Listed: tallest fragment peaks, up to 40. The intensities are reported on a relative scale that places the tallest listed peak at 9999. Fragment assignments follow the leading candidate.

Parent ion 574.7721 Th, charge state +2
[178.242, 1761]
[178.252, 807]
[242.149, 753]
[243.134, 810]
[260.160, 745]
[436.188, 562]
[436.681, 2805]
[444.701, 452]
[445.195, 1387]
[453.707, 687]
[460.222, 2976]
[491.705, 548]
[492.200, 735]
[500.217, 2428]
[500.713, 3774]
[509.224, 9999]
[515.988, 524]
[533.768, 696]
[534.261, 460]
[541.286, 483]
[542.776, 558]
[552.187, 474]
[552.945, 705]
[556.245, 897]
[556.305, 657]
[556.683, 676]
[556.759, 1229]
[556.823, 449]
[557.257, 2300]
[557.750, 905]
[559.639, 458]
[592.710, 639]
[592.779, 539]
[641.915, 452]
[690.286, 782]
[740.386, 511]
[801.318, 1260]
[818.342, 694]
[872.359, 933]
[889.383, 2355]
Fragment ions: 260.160 (y2 +QL), 690.286 (b5), 818.342 (b6 +Q), 889.383 (b7 +A), 445.195 (b7++), 509.224 (b8++ +Q), 242.149 (y2-H2O), 243.134 (y2-NH3), 801.318 (b6-NH3), 872.359 (b7-NH3), 436.188 (b7-H2O++), 436.681 (b7-NH3++), 500.217 (b8-H2O++), 500.713 (b8-NH3++), 542.776 (parent-CH4SO++)
Sequences that fit:
- QREEM[Oxidation]QAQL | confident
PTMs: oxidation on M5
Mass error: +0.4 ppm
Bond coverage: 4 of 8
Stretches of unproven order: Q1-M5

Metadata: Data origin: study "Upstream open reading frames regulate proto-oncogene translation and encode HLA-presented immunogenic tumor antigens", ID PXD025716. The sample was prepared from Homo sapiens. Sample conditions: material: CD34-enriched hematopoietic progenitor cells from mobilized blood; clinical group: benign (no hematological malignancy); extract: HLA class I peptides (W6/32 immunoaffinity); method: nano-LC-MS/MS, Orbitrap Fusion Lumos, CID, positive. The workflow contained no protease digestion step. Spectra were acquired by CID fragmentation.